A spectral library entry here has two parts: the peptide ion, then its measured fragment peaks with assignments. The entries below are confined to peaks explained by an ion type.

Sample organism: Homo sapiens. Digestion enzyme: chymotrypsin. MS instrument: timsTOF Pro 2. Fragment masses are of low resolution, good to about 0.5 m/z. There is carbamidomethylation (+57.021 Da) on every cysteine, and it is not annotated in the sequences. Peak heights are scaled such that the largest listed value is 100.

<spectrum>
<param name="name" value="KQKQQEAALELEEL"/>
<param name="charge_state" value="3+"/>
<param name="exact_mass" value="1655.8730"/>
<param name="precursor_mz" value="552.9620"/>
<data>
<peak mz="243.17" intensity="15" annotation="y2-H2O"/>
<peak mz="372.20" intensity="5" annotation="y3-H2O"/>
<peak mz="456.77" intensity="5" annotation="b8^2+"/>
<peak mz="568.83" intensity="10" annotation="b10-H2O^2+"/>
<peak mz="577.83" intensity="44" annotation="b10^2+"/>
<peak mz="634.37" intensity="44" annotation="b11^2+"/>
<peak mz="698.89" intensity="100" annotation="b12^2+"/>
<peak mz="745.37" intensity="19" annotation="y6"/>
<peak mz="763.41" intensity="56" annotation="b13^2+"/>
<peak mz="841.46" intensity="8" annotation="b7"/>
</data>
</spectrum>
Conf.: 0.99

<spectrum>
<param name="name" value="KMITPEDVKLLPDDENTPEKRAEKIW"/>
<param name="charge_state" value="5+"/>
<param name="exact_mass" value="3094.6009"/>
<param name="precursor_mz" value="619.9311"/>
<data>
<peak mz="355.25" intensity="23" annotation="b3-H2O"/>
<peak mz="474.30" intensity="79" annotation="b4"/>
<peak mz="616.55" intensity="43" annotation="parent-H2O^5+"/>
<peak mz="629.37" intensity="57" annotation="y5-NH3 or y10^2+"/>
<peak mz="634.89" intensity="100" annotation="b11^2+"/>
<peak mz="682.39" intensity="38" annotation="b6-H2O"/>
<peak mz="683.38" intensity="21" annotation="b6-H2O isotope"/>
<peak mz="740.93" intensity="46" annotation="b13^2+"/>
<peak mz="798.43" intensity="71" annotation="b14^2+ or b7-NH3"/>
<peak mz="808.42" intensity="32" annotation="y13^2+"/>
<peak mz="815.41" intensity="47" annotation="b7"/>
<peak mz="862.94" intensity="48" annotation="b15^2+"/>
<peak mz="865.92" intensity="27" annotation="y14^2+"/>
<peak mz="914.46" intensity="50" annotation="b8 or y15^2+"/>
</data>
</spectrum>
Conf.: 0.90

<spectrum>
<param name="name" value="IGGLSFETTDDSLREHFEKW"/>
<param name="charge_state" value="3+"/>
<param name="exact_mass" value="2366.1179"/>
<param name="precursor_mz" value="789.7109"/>
<data>
<peak mz="313.25" intensity="35" annotation="a4"/>
<peak mz="315.20" intensity="4" annotation="y2-H2O"/>
<peak mz="341.25" intensity="8" annotation="b4"/>
<peak mz="400.28" intensity="9" annotation="a5"/>
<peak mz="410.27" intensity="9" annotation="b5-H2O"/>
<peak mz="444.25" intensity="5" annotation="y3-H2O"/>
<peak mz="575.35" intensity="4" annotation="b6"/>
<peak mz="616.34" intensity="6" annotation="y9^2+"/>
<peak mz="673.84" intensity="7" annotation="y10^2+"/>
<peak mz="704.38" intensity="7" annotation="b7"/>
<peak mz="721.70" intensity="10" annotation="b19^3+"/>
<peak mz="733.35" intensity="11" annotation="y18^3+"/>
<peak mz="781.88" intensity="8" annotation="y12^2+"/>
<peak mz="784.05" intensity="17" annotation="parent-H2O^3+"/>
<peak mz="832.39" intensity="15" annotation="y13^2+"/>
<peak mz="896.91" intensity="24" annotation="y14^2+"/>
<peak mz="970.94" intensity="38" annotation="y15^2+"/>
<peak mz="1013.95" intensity="100" annotation="y16^2+"/>
<peak mz="1070.49" intensity="10" annotation="y17^2+"/>
<peak mz="1099.50" intensity="22" annotation="y18^2+"/>
<peak mz="1128.01" intensity="55" annotation="y19^2+"/>
</data>
</spectrum>
Conf.: 0.99

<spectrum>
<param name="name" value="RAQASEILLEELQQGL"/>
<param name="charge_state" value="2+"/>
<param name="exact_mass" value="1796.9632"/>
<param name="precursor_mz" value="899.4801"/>
<data>
<peak mz="299.20" intensity="33" annotation="y3-H2O"/>
<peak mz="317.21" intensity="76" annotation="y3"/>
<peak mz="427.26" intensity="65" annotation="b4"/>
<peak mz="445.27" intensity="95" annotation="y4"/>
<peak mz="620.85" intensity="48" annotation="b11^2+"/>
<peak mz="687.38" intensity="39" annotation="y6"/>
<peak mz="688.39" intensity="20" annotation="y6 isotope"/>
<peak mz="741.41" intensity="55" annotation="b13^2+"/>
<peak mz="756.41" intensity="70" annotation="b7"/>
<peak mz="805.44" intensity="56" annotation="b14^2+"/>
<peak mz="816.42" intensity="52" annotation="y7"/>
<peak mz="833.95" intensity="68" annotation="b15^2+"/>
<peak mz="869.49" intensity="59" annotation="b8"/>
<peak mz="870.50" intensity="26" annotation="b8 isotope"/>
<peak mz="890.48" intensity="18" annotation="parent-H2O^2+"/>
<peak mz="982.56" intensity="100" annotation="b9"/>
<peak mz="983.56" intensity="37" annotation="b9 isotope"/>
<peak mz="1042.57" intensity="34" annotation="y9"/>
<peak mz="1111.59" intensity="23" annotation="b10"/>
<peak mz="1240.63" intensity="32" annotation="b11"/>
</data>
</spectrum>
Conf.: 0.90